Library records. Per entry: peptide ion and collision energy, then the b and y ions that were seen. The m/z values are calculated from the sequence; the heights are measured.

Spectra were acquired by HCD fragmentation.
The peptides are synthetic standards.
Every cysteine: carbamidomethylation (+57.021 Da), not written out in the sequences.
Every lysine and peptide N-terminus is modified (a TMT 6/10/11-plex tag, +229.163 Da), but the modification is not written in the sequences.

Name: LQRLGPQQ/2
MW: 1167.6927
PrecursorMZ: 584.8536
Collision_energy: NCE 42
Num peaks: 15
147.076 624 y1
275.135 187 y2
343.254 999 b1
372.188 812 y3
399.263 281 b5^2
429.209 406 y4
447.790 437 b6^2
471.313 718 b2
511.819 812 b7^2
542.293 156 y5
627.414 187 b3
698.394 312 y6
797.519 250 b5
826.453 656 y7
1022.631 94 b7

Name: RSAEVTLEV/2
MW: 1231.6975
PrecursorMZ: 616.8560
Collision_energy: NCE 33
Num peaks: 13
118.086 30 y1
247.129 30 y2
337.195 60 b4^2
360.213 20 y3
386.729 50 b5^2
437.253 270 b6^2
493.795 330 b7^2
558.317 999 b8^2
673.383 40 b4
772.451 50 b5
873.499 110 b6
986.583 100 b7
1115.626 40 b8

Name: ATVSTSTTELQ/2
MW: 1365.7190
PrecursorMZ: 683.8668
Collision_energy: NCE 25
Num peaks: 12
147.076 890 y1
260.160 739 y2
389.203 27 y3
490.251 55 y4
501.323 123 b3
588.355 96 b4
689.403 137 b5
776.435 150 b6
877.483 260 b7
978.531 164 b8
1107.573 999 b9
1220.657 575 b10

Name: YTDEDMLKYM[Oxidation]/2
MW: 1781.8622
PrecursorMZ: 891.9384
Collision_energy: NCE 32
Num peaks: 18
166.053 20 y1
329.117 10 y2
393.234 260 b1
494.281 110 b2
609.308 589 b3
686.374 80 y3
727.884 999 b8^2
738.351 140 b4
799.459 40 y4
809.415 639 b9^2
853.378 829 b5
930.499 130 y5
984.418 280 b6
1045.526 40 y6
1097.502 340 b7
1174.569 110 y7
1289.595 40 y8
1390.643 80 y9

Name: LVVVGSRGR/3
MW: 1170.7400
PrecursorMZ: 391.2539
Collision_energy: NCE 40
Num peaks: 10
175.119 679 y1
232.140 90 y2
343.254 789 b1
365.720 130 y7^2
415.254 270 y8^2
442.323 999 b2
532.295 150 y5
541.391 619 b3
631.363 170 y6
730.432 100 y7

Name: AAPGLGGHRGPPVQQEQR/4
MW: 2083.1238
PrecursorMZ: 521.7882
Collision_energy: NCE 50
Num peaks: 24
175.119 340 y1
301.207 589 b1
303.178 280 y2
349.540 30 b9^3
368.547 20 b10^3
372.244 999 b2
432.220 60 y3
445.756 20 b8^2
469.297 110 b3
520.278 10 y14^3
523.806 110 b9^2
526.319 959 b4
552.317 130 b10^2
560.279 90 y4
639.403 50 b5
649.370 10 b12^2
688.337 90 y5
696.424 40 b6
753.446 70 b7
787.406 30 y6
884.458 40 y7
890.505 30 b8
981.511 40 y8
1038.533 60 y9

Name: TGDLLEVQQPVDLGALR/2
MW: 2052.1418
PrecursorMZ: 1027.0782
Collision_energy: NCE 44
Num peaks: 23
175.119 330 y1
288.203 40 y2
331.218 100 b1
359.240 40 y3
388.239 60 b2
416.262 70 y4
503.266 999 b3
529.346 719 y5
598.343 10 y11^2
616.350 310 b4
644.373 50 y6
729.434 260 b5
840.494 120 y8
858.477 450 b6
957.545 100 b7
968.552 20 y9
1085.604 70 b8
1096.611 20 y10
1195.679 60 y11
1213.663 20 b9
1324.722 30 y12
1437.806 20 y13
1550.890 50 y14

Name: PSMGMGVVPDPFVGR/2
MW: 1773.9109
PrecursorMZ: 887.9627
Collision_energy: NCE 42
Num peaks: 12
175.119 120 y1
232.140 40 y2
331.209 40 y3
414.255 120 b2
545.295 60 b3
575.330 999 y5
602.317 80 b4
733.357 60 b5
790.379 160 b6
889.447 120 b7
988.516 40 b8
1200.595 20 b10

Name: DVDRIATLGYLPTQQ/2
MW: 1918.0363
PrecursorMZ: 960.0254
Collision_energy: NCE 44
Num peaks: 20
147.076 400 y1
275.135 210 y2
345.197 659 b1
376.183 130 y3
444.266 230 b2
473.235 240 y4
500.785 190 b7^2
557.327 120 b8^2
559.292 819 b3
585.838 999 b9^2
667.369 440 b10^2
715.394 220 b4
723.911 90 b11^2
828.478 30 b5
899.515 50 b6
1000.562 40 b7
1113.646 50 b8
1170.668 300 b9
1333.731 140 b10
1446.815 30 b11

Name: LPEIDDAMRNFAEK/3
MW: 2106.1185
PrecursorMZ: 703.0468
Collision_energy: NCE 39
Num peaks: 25
343.254 999 b1
376.276 290 y1
440.307 10 b2
497.288 20 y6^2
505.318 140 y2
562.808 20 y7^2
569.350 140 b3
576.355 170 y3
598.326 679 y8^2
635.837 40 b9^2
655.840 400 y9^2
682.434 50 b4
692.858 10 b10^2
713.353 40 y10^2
723.424 90 y4
769.895 90 y11^2
797.461 100 b5
834.417 40 y12^2
837.467 90 y5
866.432 30 b13^2
882.943 599 y13^2
912.488 140 b6
983.525 50 b7
1114.565 20 b8
1195.646 10 y8